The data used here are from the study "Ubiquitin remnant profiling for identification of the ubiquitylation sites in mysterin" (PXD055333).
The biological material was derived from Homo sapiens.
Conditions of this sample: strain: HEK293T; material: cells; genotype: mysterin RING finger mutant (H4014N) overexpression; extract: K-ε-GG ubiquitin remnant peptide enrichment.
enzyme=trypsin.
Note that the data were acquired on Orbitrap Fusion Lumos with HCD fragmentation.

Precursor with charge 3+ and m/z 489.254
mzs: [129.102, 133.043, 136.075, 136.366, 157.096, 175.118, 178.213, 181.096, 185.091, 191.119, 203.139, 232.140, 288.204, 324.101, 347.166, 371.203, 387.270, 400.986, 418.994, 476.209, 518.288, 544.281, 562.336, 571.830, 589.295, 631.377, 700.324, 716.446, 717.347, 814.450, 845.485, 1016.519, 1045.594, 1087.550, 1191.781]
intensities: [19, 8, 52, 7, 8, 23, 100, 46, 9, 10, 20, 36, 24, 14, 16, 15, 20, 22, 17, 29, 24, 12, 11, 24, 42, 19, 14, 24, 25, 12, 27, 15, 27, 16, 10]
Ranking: {"YC[Carbamidomethyl]PSIESK[GG]VLR": 0.99}
Modified residues: carbamidomethylation on C2 and a diglycine remnant of ubiquitin on K8
Molecular formula: C63H104N18O20S
Intensity explained: 30%
Source protein: 5-taurinomethyluridine-[tRNA] synthase subunit MTO1, mitochondrial (MTO1, Q9Y2Z2)
Position in protein: 314-324
Stretches of unproven order: Y1-C2, S4-I5, S7-K8
Interpreted peaks: {"Imm-C(cam)": 133.043, "Imm-Y": 136.075, "y1": 175.118, "y2": 288.204, "b2": 324.101, "y3": 387.270, "y9²⁺": 571.830, "y5": 716.446, "y6": 845.485, "y8": 1045.594}